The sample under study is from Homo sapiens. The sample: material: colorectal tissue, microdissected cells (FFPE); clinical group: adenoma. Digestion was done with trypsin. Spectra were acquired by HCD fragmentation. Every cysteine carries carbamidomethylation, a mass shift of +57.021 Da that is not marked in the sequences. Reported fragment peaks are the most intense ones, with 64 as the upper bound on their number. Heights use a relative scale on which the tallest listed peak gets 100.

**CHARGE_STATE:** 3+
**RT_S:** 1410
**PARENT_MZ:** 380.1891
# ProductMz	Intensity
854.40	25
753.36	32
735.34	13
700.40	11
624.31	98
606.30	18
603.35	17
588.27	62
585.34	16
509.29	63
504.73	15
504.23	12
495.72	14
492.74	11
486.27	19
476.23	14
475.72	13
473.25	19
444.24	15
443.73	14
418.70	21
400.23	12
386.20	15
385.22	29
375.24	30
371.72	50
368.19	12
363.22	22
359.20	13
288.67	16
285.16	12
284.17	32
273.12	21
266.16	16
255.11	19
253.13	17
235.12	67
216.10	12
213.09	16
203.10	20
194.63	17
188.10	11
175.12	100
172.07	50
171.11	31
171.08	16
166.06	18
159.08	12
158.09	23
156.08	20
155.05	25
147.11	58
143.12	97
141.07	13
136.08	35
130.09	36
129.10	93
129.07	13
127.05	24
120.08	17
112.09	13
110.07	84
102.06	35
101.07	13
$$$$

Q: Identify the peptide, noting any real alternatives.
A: IGNTEDGAPHK (0.99)

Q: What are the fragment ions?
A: y6 624.31 | a2 143.12 | y1-H2O 129.10 | imm. H 110.07 | y5 509.29 | y1 147.11 | y1-NH3 130.09 | imm. E 102.06 | y2 284.17 | y7 753.36 | b2 171.11 | y8 854.40 | y3-H2O 363.22 | int(GNT) 273.12 | y8-H2O++ 418.70 | int(GNT-H2O) 255.11 | y6-H2O 606.30 | y2-H2O 266.16 | b4 386.20 | y10-NH3++ 504.73 | y9-H2O++ iso1 476.23 | y7-H2O 735.34 | y9-H2O++ 475.72 | b4-H2O 368.19 | b3 285.16

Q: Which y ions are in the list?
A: y1, y2, y5, y6, y7 and y8.

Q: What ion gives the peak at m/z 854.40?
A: What appears at m/z 854.40 is y8, namely the last 8 residues (TEDGAPHK), charge 1+.

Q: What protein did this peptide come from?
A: (E3-independent) E2 ubiquitin-conjugating enzyme (UBE2O, Q9C0C9), residues 662 to 672.

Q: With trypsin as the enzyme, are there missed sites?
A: None.